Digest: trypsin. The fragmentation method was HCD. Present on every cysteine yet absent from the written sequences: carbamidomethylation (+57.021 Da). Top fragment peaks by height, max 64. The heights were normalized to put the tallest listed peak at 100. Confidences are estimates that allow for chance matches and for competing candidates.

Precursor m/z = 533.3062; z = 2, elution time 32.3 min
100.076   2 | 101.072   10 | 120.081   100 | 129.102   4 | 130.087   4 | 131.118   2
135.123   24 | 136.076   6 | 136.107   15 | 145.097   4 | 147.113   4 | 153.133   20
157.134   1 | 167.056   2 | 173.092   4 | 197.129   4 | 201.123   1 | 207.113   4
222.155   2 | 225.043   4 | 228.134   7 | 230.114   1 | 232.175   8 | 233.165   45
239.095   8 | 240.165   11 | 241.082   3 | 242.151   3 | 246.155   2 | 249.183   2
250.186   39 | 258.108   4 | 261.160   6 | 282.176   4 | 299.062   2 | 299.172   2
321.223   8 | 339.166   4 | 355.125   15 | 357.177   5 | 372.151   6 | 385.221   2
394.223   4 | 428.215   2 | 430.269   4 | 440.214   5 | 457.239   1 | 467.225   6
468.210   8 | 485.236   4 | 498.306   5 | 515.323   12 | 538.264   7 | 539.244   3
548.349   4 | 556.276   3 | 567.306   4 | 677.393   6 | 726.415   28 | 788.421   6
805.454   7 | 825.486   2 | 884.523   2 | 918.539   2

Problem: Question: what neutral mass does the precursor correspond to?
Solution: 1064.598 Da, found by subtracting 1.00728 from the m/z and multiplying the difference by 2.

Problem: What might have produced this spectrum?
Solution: FLQENLAPK[+6.0201] (prob. 0.99)

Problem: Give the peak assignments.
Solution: 120.081: imm(F), 233.165: a(2), 250.186: y(2), 135.123: y(1)-H2O, 153.133: y(1), 136.107: y(1)-NH3, 101.072: imm(Q), 232.175: y(2)-H2O, 321.223: y(3), 805.454: y(7), 228.134: internal-NL, 372.151: internal-QEN, 677.393: y(6), 788.421: y(7)-NH3, 261.160: b(2), 357.177: internal-ENL, 485.236: internal-LQEN, 548.349: y(5), 339.166: internal-ENL-H2O, 258.108: internal-QE, 394.223: y(7)-H2O(2+), 242.151: internal-LQ, 299.172: internal-NLA, 428.215: internal-ENLA, 918.539: y(8), 230.114: internal-QE-CO

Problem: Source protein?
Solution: Isovaleryl-CoA dehydrogenase, mitochondrial (Ivd, Q9JHI5), residues 57 to 65.

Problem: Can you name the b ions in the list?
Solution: b2.

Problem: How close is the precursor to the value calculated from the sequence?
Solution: Theoretical m/z 533.3054; mass error +1.6 ppm.